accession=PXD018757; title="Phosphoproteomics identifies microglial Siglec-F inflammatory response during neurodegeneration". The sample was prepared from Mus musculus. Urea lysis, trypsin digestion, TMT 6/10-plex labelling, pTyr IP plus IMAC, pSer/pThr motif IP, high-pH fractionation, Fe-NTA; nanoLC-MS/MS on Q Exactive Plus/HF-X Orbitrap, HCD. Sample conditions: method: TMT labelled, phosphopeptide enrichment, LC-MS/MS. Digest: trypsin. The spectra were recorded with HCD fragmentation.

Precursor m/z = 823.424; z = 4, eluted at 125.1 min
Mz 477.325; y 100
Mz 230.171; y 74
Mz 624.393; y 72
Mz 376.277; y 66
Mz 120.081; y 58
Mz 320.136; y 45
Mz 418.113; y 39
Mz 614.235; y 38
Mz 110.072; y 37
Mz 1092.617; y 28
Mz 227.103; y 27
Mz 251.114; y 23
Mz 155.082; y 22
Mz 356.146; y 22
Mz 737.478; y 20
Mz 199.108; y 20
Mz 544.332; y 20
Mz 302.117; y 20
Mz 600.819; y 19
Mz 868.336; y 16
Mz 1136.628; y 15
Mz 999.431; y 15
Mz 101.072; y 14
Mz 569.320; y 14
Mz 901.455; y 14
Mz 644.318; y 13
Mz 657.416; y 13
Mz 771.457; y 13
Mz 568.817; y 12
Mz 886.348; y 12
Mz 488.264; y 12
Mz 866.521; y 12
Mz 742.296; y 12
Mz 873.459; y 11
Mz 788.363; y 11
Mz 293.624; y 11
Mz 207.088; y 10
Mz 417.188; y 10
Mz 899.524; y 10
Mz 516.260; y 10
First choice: (+42.01)-AHS(+79.97)PVQSGLPGM(+15.99)QNLK(+229.16)ADPEELFTK(+229.16)
Match confidence: high, 99%
Theoretical neutral mass: 3289.6460 Da; Matched intensity: 87%; Source protein: Serine/threonine-protein kinase 24 (Stk24, Q99KH8); Protein positions: 2-26; Protein's organism: Mus musculus; Order taken from the database: A1-H2, P4-V5, S7-G8, P10-D18, P19-E20
Fragment ions: 477.33 (y2) | 230.17 (whole tag) | 624.39 (y3) | 376.28 (y1) | 120.08 (imm F) | 320.14 (b3-H3PO4) | 418.11 (b3) | 614.24 (b5) | 110.07 (imm H) | 1092.62 (y7) | 227.10 (int PE) | 251.11 (b2) | 155.08 (int PG) | 356.15 (int PEE) | 737.48 (y4) | 199.11 (int PE-CO) | 544.33 (int K(+229.16)AD) | 302.12 (int PGM(+15.99)) | 868.34 (b8-H2O) | 999.43 (b9) | 101.07 (imm Q) | 901.46 (b9-H3PO4) | 644.32 (b6-H3PO4) | 657.42 (int LK(+229.16)AD) | 886.35 (b8) | 866.52 (y5) | 742.30 (b6) | 788.36 (b8-H3PO4) | 417.19 (b4-H3PO4) | 516.26 (b5-H3PO4)